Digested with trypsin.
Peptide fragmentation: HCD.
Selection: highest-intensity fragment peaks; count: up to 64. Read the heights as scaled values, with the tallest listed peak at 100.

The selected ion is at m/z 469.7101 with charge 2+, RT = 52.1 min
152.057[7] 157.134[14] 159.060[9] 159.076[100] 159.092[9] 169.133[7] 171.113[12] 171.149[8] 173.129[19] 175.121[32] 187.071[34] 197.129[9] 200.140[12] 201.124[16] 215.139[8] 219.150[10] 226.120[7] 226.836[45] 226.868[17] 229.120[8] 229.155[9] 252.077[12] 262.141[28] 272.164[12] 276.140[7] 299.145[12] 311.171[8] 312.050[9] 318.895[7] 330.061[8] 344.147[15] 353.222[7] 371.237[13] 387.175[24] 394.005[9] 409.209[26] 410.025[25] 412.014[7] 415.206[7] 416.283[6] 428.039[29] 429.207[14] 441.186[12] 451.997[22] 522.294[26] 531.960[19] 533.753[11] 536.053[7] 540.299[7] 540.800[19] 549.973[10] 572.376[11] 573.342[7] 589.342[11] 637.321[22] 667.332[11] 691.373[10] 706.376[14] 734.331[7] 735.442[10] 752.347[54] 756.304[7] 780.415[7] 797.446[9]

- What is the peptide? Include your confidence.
  DADDLFDK
Confidence: 99%

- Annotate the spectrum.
  a2	159.076
b2	187.071
y2	262.141
int DDL	344.147
y3	409.209
y4	522.294
y5	637.321
y6-H2O	734.331
y6	752.347

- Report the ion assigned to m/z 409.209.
  m/z 409.209 is due to y3, that is, the last 3 residues (FDK), charge 1+.